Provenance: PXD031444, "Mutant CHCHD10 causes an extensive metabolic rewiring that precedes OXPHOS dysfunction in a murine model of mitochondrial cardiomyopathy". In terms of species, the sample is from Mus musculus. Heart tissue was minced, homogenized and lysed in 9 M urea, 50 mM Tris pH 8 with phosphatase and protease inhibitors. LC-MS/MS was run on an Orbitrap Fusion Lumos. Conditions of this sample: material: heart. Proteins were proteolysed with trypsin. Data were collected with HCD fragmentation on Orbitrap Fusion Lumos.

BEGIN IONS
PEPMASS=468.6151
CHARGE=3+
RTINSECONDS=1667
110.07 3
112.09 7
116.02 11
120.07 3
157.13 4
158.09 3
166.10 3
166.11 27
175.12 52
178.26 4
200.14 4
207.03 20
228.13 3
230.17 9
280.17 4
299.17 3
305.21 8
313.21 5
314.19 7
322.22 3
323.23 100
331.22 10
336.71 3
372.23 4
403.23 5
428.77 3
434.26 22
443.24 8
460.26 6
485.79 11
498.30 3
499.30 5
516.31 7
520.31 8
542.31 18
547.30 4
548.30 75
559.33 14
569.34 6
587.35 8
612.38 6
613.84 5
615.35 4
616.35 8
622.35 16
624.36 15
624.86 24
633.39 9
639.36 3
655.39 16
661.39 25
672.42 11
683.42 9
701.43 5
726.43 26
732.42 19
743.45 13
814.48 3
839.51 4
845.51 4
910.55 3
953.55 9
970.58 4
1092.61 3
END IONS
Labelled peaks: {"175.12": "y1 +R", "331.22": "y2 +R", "166.11": "y2^2", "460.26": "y3 +E", "559.33": "y4 +V", "280.17": "y4^2", "672.42": "y5 +I", "336.71": "y5^2", "743.45": "y6 +A", "372.23": "y6^2", "428.77": "y7^2 +I", "970.58": "y8 +N", "485.79": "y8^2", "434.26": "b1 +[+304.2071]-E", "548.30": "b2 +N", "661.39": "b3 +I", "732.42": "b4 +A", "845.51": "b5 +I", "158.09": "y1-NH3", "313.21": "y2-H2O", "314.19": "y2-NH3", "443.24": "y3-NH3", "542.31": "y4-NH3", "655.39": "y5-NH3", "726.43": "y6-NH3", "839.51": "y7-NH3", "953.55": "y8-NH3", "520.31": "a2", "633.39": "a3", "200.14": "NI-CO internal", "228.13": "NI internal", "299.17": "NIA internal", "498.30": "IVER internal", "112.09": "immonium R-NH3", "305.21": "whole tag"}
Proposed peptide: [+304.2071]-ENIAIVERR
ID confidence: 99%
Competing matches: none found
PTMs: a TMTpro tag on the N-terminus
Molecular formula: C54[13C]7H107N17[15N]2O18
Precursor error: +1.3 ppm
Intensity explained: 60%
Bonds covered: 8 of 8
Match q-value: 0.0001
Measured neutral mass: 1402.823 Da
Order not fixed by the main ion series: none